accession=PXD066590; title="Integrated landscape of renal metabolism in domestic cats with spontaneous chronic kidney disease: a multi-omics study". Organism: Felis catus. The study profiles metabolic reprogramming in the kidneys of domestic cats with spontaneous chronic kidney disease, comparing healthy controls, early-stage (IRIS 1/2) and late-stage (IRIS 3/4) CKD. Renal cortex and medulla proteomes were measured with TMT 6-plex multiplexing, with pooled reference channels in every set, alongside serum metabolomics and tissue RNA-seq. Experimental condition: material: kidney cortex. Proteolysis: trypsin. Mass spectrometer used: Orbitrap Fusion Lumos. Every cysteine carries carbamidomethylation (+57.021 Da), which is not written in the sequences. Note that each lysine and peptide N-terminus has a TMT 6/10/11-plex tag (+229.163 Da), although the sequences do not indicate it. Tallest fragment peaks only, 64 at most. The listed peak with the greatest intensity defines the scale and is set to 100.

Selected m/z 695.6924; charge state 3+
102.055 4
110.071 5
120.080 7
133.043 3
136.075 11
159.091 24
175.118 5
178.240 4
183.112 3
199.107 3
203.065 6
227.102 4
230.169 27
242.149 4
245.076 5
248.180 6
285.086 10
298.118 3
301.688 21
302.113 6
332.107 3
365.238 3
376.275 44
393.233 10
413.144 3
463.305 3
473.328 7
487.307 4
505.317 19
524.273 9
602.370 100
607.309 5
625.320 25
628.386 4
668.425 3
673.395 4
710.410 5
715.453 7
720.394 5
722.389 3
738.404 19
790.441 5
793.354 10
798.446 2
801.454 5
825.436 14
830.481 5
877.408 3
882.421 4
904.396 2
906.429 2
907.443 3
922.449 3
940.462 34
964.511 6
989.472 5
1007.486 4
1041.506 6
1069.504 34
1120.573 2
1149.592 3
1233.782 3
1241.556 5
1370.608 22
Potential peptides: {"YMTISDEWDIPEK": "confident"}
Formula: C89[13C]8H147N17[15N]2O29S
Mass error: +0.6 ppm
Share of listed intensity explained: 77%
Bond coverage: 12 of 12
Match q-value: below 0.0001
Neutral mass: 2084.055 Da
Order not fixed by the main ion series: none
Explained peaks:
imm E: 102.055
imm Y: 136.075
imm W: 159.091
internal PE-CO: 199.107
internal SD: 203.065
internal PE: 227.102
tag ion: 230.169
internal DE: 245.076
y3++: 301.688
internal WD: 302.113
internal SDE: 332.107
a1: 365.238
y1: 376.275
b1: 393.233
y2-H2O: 487.307
y2: 505.317
b2: 524.273
y3: 602.370
b3-H2O: 607.309
b3: 625.320
a4: 710.410
y4: 715.453
b4-H2O: 720.394
b4: 738.404
b5: 825.436
y5: 830.481
b6-H2O: 922.449
b6: 940.462
a7: 1041.506
b7: 1069.504
b9: 1370.608